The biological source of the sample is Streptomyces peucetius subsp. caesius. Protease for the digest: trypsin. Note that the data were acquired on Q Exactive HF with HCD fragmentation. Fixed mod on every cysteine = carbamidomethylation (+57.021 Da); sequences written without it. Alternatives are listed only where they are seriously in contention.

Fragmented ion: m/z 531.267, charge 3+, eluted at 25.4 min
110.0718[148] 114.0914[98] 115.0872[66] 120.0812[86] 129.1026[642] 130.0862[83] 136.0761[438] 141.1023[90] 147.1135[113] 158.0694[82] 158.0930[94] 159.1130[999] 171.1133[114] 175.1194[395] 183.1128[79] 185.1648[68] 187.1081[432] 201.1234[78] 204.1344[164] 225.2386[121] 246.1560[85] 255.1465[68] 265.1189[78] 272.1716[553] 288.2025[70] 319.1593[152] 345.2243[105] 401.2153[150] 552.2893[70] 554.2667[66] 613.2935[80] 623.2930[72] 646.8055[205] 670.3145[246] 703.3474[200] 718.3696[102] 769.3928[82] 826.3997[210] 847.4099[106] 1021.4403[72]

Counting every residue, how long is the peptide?
Length: 16 residues.

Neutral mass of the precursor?
It is 1590.779 Da, since (m/z − 1.00728) × 3 gives that value.

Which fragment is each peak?
110.07 Imm-H | 158.09 y(1)-NH3 | 159.11 a(2) | 171.11 int IG | 175.12 y(1) | 187.11 b(2) | 255.15 y(2)-NH3 | 272.17 y(2) | 401.22 y(3) | 554.27 y(11)++ | 613.29 y(5) | 646.81 y(13)++ | 670.31 y(6) | 703.35 y(14)++ | 769.39 y(7) | 826.40 y(8)

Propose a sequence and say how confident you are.
SVIGQSGHGVGPDEPR - 99%

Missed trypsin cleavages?
None were missed.

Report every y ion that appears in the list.
y1, y2, y3, y5, y6, y7, y8, y11, y13 and y14.